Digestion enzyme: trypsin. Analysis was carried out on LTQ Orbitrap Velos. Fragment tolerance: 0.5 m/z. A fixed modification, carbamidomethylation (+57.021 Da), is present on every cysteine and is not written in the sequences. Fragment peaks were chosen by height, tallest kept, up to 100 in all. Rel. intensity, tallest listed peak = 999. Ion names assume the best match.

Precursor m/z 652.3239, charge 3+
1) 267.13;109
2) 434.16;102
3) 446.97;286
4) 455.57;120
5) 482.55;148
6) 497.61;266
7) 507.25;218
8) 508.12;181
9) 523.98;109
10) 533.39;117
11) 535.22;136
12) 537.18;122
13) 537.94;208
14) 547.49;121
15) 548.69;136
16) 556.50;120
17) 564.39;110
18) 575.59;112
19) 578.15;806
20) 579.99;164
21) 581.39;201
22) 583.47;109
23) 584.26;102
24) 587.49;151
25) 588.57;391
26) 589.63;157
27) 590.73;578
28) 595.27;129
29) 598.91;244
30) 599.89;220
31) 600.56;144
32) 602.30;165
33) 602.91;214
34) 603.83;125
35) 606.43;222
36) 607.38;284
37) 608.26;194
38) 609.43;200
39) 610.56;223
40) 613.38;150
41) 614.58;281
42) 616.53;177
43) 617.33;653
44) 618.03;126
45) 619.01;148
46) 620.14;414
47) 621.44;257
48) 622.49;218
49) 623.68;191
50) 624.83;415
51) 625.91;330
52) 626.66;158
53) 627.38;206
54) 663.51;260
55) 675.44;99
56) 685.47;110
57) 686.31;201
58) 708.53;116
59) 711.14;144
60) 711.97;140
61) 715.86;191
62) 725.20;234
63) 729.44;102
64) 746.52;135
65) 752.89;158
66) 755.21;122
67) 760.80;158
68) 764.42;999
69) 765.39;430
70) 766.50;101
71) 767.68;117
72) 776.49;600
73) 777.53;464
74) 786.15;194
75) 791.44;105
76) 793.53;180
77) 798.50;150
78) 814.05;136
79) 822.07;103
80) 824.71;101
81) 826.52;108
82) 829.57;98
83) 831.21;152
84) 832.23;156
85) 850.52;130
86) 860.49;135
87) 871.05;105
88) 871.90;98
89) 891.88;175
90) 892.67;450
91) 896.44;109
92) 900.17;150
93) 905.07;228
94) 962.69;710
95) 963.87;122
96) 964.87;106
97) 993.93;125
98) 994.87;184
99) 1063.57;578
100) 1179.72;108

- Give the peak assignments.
  y5 at 507.25, y6 +A at 578.15, y8 +DA at 764.42, y9 +K at 892.67, y9++ at 446.97, y11 +WT at 1179.72, y11++ at 590.73, y13++ +GL at 675.44, y14++ +A at 711.14, y17++ +GSS at 826.52, y18++ +F at 900.17, b5 at 535.22, b6 +A at 606.43, b7 +G at 663.51, b8 +L at 776.49, b9 +W at 962.69, b10 +T at 1063.57, b14++ at 725.20, b18++ at 905.07, y8 13C at 765.39, b9 13C at 963.87

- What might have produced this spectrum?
  RFGSSAGLWTKDAAGSSEK (very high, 99%)

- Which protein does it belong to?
  Olfactomedin-like protein 3 (OLFML3, Q25C36), residues 148 to 166.

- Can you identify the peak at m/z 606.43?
  m/z: 606.43 | Ion: b6 | Description: the first 6 residues (RFGSSA), charge 1+

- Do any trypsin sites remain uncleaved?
  2 altogether: after R1 and K11.